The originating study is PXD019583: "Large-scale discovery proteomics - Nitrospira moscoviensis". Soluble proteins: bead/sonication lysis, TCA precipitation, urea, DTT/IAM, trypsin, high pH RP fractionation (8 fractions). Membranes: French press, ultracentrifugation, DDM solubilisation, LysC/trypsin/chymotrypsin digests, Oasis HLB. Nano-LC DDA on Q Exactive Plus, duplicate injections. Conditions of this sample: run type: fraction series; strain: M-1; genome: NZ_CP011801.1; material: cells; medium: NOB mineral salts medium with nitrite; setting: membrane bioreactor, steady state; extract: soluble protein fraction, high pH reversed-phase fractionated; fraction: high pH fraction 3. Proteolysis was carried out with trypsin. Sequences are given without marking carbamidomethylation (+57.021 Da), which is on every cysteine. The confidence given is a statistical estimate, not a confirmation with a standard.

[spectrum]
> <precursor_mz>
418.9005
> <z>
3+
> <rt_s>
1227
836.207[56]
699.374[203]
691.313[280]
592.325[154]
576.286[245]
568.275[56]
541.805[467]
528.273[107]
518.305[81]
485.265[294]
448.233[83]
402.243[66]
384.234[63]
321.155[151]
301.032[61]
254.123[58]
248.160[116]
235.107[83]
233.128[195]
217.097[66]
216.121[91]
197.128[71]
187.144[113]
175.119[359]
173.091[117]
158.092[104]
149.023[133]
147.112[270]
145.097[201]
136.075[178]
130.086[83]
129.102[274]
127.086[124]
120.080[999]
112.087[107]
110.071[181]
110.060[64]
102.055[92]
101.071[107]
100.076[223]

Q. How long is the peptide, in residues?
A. 11 residues in total.

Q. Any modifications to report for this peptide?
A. No reportable modification.

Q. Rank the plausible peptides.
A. ATLNRPAEINR
Reliability: 0.99
Other contenders: nothing close

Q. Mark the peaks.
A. 102.06 immonium E, 112.09 immonium R-NH3, 145.10 a_2, 158.09 y_1-NH3, 173.09 b_2, 175.12 y_1, 384.23 y_3-H2O, 402.24 y_3, 485.27 y_8++, 541.81 y_9++, 592.33 y_10++, 699.37 y_6